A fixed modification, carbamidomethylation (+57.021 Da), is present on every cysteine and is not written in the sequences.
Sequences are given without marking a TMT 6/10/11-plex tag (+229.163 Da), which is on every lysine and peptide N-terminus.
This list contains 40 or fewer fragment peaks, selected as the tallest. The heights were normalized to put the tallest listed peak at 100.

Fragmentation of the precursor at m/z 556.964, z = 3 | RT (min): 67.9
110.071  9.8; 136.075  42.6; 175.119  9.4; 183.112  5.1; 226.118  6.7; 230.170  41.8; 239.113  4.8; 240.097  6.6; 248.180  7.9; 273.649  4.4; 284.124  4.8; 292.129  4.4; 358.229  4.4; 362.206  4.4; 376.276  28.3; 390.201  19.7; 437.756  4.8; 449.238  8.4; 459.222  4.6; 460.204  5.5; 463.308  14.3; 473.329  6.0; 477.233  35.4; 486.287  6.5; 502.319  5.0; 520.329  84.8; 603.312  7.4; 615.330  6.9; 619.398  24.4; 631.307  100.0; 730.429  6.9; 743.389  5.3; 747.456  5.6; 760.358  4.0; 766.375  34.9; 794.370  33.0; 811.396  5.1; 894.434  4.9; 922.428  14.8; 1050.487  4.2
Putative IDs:
1) CSPGYQQVGSK	almost certain
Formula: C66[13C]8H119N17[15N]2O22S | Monoisotopic mass: 1667.8707 Da | Intensity explained: 83% | Bonds covered: 9 of 10 | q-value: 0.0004 | Measured neutral mass: 1667.870 Da | Residues whose order the peaks leave open: P3-G4
Fragment annotation: 136.075 Imm-Y, 230.170 tag ion, 292.129 int(YQ), 362.206 a1, 376.276 y1, 390.201 b1, 449.238 a2, 459.222 b2-H2O, 463.308 y2, 477.233 b2, 502.319 y3-H2O, 520.329 y3, 603.312 a4, 619.398 y4, 631.307 b4, 730.429 y5-NH3, 747.456 y5, 766.375 a5, 794.370 b5, 894.434 a6, 922.428 b6, 1050.487 b7

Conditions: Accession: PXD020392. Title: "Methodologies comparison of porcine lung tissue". Species of origin: Sus scrofa domesticus. Experimental condition: material: lung tissue; tmt mix: control and hydrogen sulfide inhalation lung samples; fraction: fraction 4. Protease used: trypsin. How were the spectra acquired? On Orbitrap Fusion Lumos, using HCD.